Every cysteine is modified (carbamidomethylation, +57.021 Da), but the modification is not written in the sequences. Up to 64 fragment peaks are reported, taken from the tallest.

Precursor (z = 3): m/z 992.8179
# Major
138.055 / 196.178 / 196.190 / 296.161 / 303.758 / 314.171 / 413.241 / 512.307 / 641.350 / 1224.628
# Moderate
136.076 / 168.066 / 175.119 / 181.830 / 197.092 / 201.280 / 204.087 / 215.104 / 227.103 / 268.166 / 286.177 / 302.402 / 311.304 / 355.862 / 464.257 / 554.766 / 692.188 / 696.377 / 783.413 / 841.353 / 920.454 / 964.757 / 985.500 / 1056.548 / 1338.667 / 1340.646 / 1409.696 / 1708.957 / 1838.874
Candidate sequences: {"[+42.0106]-ATVVVEAAEPEPSGGMANPAATTSPSLSHR": "good"}
Molecular formula: C125H202N36O46S
Theoretical neutral mass: 2975.4295 Da
Error: +0.8 ppm
Share of listed intensity explained: 64%
Backbone bonds with an ion: 14 of 29
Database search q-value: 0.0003
From protein: Microtubule associated protein 1B (MAP1B, A0A9L0TGU3)
Location: 2-31
Measured neutral mass: 2975.432 Da
Order not shown by the fragments: A1-T2, E9-E11, P12-M16, P19-A20, T22-S24, P25-H29
Peaks accounted for: 175.12 y(1), 197.09 b(2)-H2O, 215.10 b(2), 227.10 internal EP, 286.18 a(3), 296.16 b(3)-H2O, 314.17 b(3), 413.24 b(4), 512.31 b(5), 641.35 b(6), 696.38 y(6), 783.41 b(8), 985.50 y(9), 1056.55 y(10), 1224.63 y(12), 1338.67 y(13), 1409.70 y(14), 1838.87 y(19)

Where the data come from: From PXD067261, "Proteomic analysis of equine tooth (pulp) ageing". Organism(s): Equus caballus. Conditions of this sample: material: dental pulp of cheek tooth; extract: guanidine hydrochloride extract. The protein sample was treated with trypsin for digestion. Spectra from Q Exactive HF.